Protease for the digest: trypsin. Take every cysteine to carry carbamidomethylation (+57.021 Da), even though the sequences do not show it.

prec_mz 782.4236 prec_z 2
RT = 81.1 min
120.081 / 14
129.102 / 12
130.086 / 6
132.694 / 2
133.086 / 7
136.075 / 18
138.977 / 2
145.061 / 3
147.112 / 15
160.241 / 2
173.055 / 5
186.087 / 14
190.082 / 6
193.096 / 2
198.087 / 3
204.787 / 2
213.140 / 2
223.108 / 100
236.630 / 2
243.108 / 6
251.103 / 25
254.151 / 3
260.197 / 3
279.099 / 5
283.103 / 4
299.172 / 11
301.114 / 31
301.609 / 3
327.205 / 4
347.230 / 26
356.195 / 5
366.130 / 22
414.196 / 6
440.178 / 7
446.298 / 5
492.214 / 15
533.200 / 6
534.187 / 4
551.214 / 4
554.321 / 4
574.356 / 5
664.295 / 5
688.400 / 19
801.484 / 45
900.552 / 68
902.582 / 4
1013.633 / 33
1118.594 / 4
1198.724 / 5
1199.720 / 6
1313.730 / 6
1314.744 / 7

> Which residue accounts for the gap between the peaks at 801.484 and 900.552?
Spacing 99.068 -> valine (V), residue mass 99.068.

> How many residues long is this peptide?
14 residues in total.

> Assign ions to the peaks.
129.102 y1-H2O | 130.086 y1-NH3 | 136.075 immonium Y | 145.061 internal DG-CO | 147.112 y1 | 173.055 internal DG | 186.087 internal GQ | 223.108 a2 | 243.108 internal NQ | 251.103 b2 | 260.197 y2 | 279.099 internal YD | 299.172 internal GQI | 301.114 internal DGQ | 327.205 internal VLN | 347.230 y3 | 356.195 internal LNQ | 366.130 b3 | 414.196 internal DGQI | 446.298 y4 | 533.200 b5-H2O | 534.187 b5-NH3 | 551.214 b5 | 574.356 y5 | 664.295 b6 | 688.400 y6 | 801.484 y7 | 900.552 y8 | 1013.633 y9 | 1198.724 y11 | 1199.720 y11 iso1

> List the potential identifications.
SYDGQIVLNQVSLK (confidence 0.99)

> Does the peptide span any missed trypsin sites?
None present.

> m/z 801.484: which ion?
m/z 801.484 corresponds to y7, i.e. the last 7 residues (LNQVSLK), charge 1+.